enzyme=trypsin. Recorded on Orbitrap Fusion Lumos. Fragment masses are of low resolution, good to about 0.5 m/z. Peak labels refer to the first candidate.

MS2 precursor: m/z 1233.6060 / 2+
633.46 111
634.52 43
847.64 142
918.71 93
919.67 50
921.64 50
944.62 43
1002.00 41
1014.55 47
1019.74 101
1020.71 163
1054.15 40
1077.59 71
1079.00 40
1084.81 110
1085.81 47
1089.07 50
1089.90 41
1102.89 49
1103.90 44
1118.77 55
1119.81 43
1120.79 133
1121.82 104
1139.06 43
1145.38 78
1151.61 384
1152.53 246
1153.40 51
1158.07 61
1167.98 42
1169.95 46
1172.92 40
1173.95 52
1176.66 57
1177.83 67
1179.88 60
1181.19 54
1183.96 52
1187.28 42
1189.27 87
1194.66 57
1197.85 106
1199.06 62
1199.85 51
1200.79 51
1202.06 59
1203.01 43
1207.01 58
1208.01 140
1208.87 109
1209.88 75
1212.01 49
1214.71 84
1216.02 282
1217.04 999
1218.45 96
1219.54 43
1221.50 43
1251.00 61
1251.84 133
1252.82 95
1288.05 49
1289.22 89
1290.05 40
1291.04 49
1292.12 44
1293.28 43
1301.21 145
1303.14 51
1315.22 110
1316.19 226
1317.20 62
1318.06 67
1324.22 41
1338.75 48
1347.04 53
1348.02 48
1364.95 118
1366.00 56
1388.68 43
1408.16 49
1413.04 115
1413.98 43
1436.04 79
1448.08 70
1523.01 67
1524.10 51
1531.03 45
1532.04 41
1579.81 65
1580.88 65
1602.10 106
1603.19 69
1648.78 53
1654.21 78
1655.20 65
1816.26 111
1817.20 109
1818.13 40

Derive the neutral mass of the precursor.
The value is 2465.197 Da, the product of (m/z − 1.00728) and 2.

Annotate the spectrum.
[(633.46, "y5"), (847.64, "y7 +TI"), (918.71, "y8 +A"), (1019.74, "y9 +T"), (1120.79, "y10 +T"), (1251.84, "y11 +M"), (1364.95, "y12 +I"), (1523.01, "y14 +SA"), (944.62, "b9"), (1084.81, "b11-18"), (1197.85, "b12-18"), (1531.03, "b15-18"), (634.52, "y5 13C"), (1121.82, "y10 13C"), (1252.82, "y11 13C"), (1366.00, "y12 13C"), (1524.10, "y14 13C")]

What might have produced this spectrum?
NAWSVAAIMSAIMTTATIQDNEK (prob. 99%)

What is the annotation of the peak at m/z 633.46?
What appears at m/z 633.46 is y5, namely the last 5 residues (QDNEK), charge 1+.

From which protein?
Uncharacterized protein (SELMODRAFT_443286, D8S074), residues 555 to 577.

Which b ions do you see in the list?
b9.

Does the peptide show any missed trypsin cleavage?
No missed sites.